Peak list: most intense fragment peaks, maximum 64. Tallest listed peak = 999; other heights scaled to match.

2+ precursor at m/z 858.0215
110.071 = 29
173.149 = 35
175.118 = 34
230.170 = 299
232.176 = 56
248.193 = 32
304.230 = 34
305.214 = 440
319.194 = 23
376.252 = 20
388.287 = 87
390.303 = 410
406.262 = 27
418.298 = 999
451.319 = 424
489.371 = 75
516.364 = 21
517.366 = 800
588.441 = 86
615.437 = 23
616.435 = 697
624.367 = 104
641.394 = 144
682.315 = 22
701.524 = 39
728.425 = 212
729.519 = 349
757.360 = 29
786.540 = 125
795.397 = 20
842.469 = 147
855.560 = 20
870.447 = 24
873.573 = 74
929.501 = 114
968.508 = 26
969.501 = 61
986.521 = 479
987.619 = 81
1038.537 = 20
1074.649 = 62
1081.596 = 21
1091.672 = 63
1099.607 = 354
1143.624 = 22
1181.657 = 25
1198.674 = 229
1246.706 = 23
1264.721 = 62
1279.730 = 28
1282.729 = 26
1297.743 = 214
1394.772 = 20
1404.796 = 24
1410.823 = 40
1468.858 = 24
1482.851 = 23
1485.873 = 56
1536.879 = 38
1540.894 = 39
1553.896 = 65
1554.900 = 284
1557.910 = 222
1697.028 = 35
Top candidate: [+304.2071]-IVVLGSNSW[+3.9949]K[+304.2071]
Confidence in the match: 0.90
Modifications: a TMTpro tag on the N-terminus, oxidation to kynurenine on W9 and a TMTpro tag on K10
Taxon: Mus musculus
Observed mass: 1714.028 Da
Order not fixed by the main ion series: none
Peak labels: 305.214 = intact tag, 390.303 = a1, 418.298 = b1, 451.319 = y1, 489.371 = a2, 517.366 = b2, 588.441 = a3, 616.435 = b3, 624.367 = y2-17, 641.394 = y2, 701.524 = a4, 728.425 = y3, 729.519 = b4, 786.540 = b5, 842.469 = y4, 855.560 = b6-18, 873.573 = b6, 929.501 = y5, 968.508 = y6-18, 969.501 = y6-17, 986.521 = y6, 987.619 = b7, 1074.649 = b8, 1081.596 = y7-18, 1099.607 = y7, 1181.657 = y8-17, 1198.674 = y8, 1246.706 = b9-18, 1264.721 = b9, 1279.730 = y9-18, 1297.743 = y9

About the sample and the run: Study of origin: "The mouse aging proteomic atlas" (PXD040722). The sample was obtained from Mus musculus. Recorded for this sample: strain: C57BL/6J; genotype: wild type; mixed in run: ages 6, 15, 24 and 30 months. The digestion used trypsin. The instrument was Orbitrap Fusion Lumos.